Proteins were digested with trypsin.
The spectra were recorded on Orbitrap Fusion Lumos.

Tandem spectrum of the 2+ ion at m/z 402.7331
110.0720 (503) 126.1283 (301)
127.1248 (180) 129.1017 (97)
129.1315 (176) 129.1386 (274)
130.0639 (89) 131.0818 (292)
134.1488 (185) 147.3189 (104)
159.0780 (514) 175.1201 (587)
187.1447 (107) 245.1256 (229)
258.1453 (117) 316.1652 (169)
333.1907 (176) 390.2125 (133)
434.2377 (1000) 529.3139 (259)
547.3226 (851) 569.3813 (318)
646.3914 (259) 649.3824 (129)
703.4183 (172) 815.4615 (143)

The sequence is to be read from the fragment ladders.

For the precursor at m/z 402.7331 in charge state 2+, the neutral mass is 803.452 Da.

y series, C-terminal end first, starting from the mass of water plus a proton (19.018):
y1 175.1201: +156.1023 = R
y3 333.1907: +158.0706 = maybe A + S, or G + T; order not shown
y4 434.2377: +101.0470 = T
y5 547.3226: +113.0849 = L/I
y6 646.3914: +99.0688 = V
y7 703.4183: +57.0269 = G
The whole peptide (MH+) lies 101.04 above the last y ion, matching T

With a proton (1.007) as the starting point, the b ladder from the N-terminus reads:
b2 159.0780: +158.0707 = maybe A + S, or G + T; order not shown
b3 258.1453: +99.0673 = V

These steps get as far as TGVLT{158.0706}R, leaving the gaps open. L is written for L/I.

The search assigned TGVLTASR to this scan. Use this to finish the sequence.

- AS: calculated 158.069, observed 158.0706
Its calculated mass is 803.450 Da, and the precursor gives 803.452.

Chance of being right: 99%
Peak assignments:
  175.12 y1
  333.19 y3
  434.24 y4
  547.32 y5
  646.39 y6
  703.42 y7
  159.08 b2
  258.15 b3
  245.13 y2-17
  316.17 y3-17
  529.31 y5-18
  131.08 a2